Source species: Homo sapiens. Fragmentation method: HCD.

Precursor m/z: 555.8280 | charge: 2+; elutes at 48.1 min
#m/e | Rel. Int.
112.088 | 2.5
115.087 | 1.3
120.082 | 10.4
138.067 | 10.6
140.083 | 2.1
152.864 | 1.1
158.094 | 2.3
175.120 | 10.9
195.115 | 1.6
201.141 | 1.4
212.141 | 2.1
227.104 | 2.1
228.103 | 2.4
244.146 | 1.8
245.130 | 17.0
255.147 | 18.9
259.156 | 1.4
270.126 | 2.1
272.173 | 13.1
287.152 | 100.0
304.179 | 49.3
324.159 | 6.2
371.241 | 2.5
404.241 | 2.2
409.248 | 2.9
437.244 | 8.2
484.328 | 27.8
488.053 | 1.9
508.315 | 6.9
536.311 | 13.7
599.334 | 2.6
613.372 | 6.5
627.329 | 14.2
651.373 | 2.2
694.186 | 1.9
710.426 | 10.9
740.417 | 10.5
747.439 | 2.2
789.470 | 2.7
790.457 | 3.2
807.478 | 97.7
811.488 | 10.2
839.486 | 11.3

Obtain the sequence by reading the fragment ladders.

Precursor record: m/z 555.8280 | charge 2+ | neutral mass 1109.641 Da.

y series | from C-terminus | start H2O + H+ (19.018):
y1 175.120: +156.102 = R
y2 272.173: +97.053 = P
y3 371.241: +99.068 = V
y4 484.328: +113.087 = L/I
y5 613.372: +129.044 = E
y6 710.426: +97.054 = P
y7 807.478: +97.052 = P
Last y ion to MH+: 303.17 = possibly F + R (order not shown)

b-ion ladder, read starting at the N-terminus, from a single proton (1.007):
b2 304.179: +303.172 = possibly F + R (order not shown)
b ion 627.329: +323.150 = possibly H + W (order not shown)
b ion 740.417: +113.088 = L/I
b ion 839.486: +99.069 = V
Whole peptide (MH+, less water) minus the last b ion: 253.15 = possibly P + R (order not shown)

What the steps support is (303.172 Da)PPELVPR; they leave the rest open. L stands for leucine or isoleucine, which have the same mass.

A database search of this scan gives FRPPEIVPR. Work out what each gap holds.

FR accounts for the 303.172 gap (calc. 303.170).
Total: 1109.635 Da calculated, 1109.641 Da from the precursor.

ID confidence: 0.99
Peak annotations:
112.088 → immonium R-NH3
120.082 → immonium F
158.094 → y1-NH3+
175.120 → y1+
195.115 → internal-PP
227.104 → internal-PE
255.147 → y2-NH3+
272.173 → y2+
287.152 → b2-NH3+
304.179 → b2+
324.159 → internal-PPE
371.241 → y3+
404.241 → y7++
437.244 → internal-PPEI
484.328 → y4+
536.311 → internal-PPEIV
599.334 → a5+
613.372 → y5+
627.329 → b5+
710.426 → y6+
740.417 → b6+
789.470 → y7-H2O+
790.457 → y7-NH3+
807.478 → y7+
811.488 → a7+
839.486 → b7+